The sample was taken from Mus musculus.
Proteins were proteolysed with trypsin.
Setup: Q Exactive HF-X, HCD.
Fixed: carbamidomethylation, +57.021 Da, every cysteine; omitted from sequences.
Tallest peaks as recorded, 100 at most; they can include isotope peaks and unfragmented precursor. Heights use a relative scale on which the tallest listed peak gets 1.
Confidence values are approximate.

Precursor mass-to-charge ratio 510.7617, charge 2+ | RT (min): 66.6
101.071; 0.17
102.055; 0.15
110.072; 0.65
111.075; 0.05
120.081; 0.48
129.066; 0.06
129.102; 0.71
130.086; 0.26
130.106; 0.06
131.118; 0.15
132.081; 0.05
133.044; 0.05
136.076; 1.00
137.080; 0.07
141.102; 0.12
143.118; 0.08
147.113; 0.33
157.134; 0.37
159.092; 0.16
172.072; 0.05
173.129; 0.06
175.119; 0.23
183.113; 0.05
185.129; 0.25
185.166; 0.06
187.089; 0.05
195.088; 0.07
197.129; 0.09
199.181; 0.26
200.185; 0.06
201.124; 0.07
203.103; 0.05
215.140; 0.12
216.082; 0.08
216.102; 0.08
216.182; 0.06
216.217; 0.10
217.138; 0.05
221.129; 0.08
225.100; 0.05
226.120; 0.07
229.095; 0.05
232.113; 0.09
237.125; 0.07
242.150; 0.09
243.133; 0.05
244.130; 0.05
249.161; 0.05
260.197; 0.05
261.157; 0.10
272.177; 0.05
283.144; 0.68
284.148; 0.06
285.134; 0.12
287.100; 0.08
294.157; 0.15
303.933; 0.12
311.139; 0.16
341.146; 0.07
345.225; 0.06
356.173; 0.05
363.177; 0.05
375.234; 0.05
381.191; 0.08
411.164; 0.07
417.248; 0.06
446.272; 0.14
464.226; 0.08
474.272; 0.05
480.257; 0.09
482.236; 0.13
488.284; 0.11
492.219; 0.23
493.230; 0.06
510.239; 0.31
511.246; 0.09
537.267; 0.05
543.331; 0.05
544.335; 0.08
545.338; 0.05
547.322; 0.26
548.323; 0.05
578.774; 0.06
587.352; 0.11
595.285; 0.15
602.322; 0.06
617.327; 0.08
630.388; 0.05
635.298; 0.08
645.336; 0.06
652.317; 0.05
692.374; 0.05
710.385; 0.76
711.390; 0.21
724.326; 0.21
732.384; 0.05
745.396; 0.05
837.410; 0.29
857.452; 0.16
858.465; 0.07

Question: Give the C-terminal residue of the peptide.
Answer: Arginine, symbol R.

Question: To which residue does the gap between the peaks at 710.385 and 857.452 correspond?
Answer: The interval measures 147.067 and matches phenylalanine (F), residue mass 147.068.

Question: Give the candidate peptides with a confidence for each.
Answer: YFYTALSR, 99%

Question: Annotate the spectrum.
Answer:
m/z 120.081: imm F
m/z 136.076: imm Y
m/z 137.080: imm Y isotope
m/z 175.119: y1+
m/z 283.144: a2+
m/z 284.148: a2+ isotope
m/z 311.139: b2+
m/z 375.234: y3+
m/z 446.272: y4+
m/z 547.322: y5+
m/z 548.323: y5+ isotope
m/z 692.374: y6-H2O+
m/z 710.385: y6+
m/z 711.390: y6+ isotope
m/z 857.452: y7+

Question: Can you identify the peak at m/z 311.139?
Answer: The signal at m/z 311.139 corresponds to b2+, namely the first 2 residues (YF), charge 1+.